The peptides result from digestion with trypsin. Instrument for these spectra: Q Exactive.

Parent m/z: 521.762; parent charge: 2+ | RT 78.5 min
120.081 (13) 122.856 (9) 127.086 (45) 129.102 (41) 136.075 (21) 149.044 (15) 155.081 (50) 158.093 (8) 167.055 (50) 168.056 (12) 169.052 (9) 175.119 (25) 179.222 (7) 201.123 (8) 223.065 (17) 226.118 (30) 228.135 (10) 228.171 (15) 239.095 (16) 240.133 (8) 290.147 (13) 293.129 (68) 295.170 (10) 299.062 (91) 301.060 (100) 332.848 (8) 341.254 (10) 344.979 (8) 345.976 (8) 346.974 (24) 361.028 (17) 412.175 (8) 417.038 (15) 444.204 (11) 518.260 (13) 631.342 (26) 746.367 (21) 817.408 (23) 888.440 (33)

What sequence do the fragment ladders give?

The 2+ precursor at m/z 521.762 corresponds to a neutral mass of 1041.509 Da.

y series | from C-terminus | start H2O + H+ (19.018):
y1 175.119: +156.101 = R
y2 290.147: +115.028 = D
y4 518.260: +228.113 = a gap, perhaps D + L/I, or E + V, or M + P
y5 631.342: +113.082 = L/I
y6 746.367: +115.025 = D
y7 817.408: +71.041 = A
y8 888.440: +71.032 = A
From the final y ion to the whole peptide (MH+): 154.08 = a gap, perhaps G + P

We read the b series from the N-terminus, starting from a proton (1.007):
b2 155.081: +154.074 = a gap, perhaps G + P
b3 226.118: +71.037 = A

Result: {154.074}AADL{228.113}DR, incomplete where a mass is shown. Mass does not tell L from I, so L stands for either.

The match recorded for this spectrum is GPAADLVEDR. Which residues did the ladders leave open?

154.074 Da is GP, whose residues add up to 154.074.
228.113 Da is VE, whose residues add up to 228.111.
Calculated mass 1041.509 Da; observed 1041.509 Da.

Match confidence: confident
Fragment annotation: 175.119 -> y1 | 290.147 -> y2 | 518.260 -> y4 | 631.342 -> y5 | 746.367 -> y6 | 817.408 -> y7 | 888.440 -> y8 | 155.081 -> b2 | 226.118 -> b3 | 158.093 -> y1-NH3 | 127.086 -> a2 | 240.133 -> internal PAA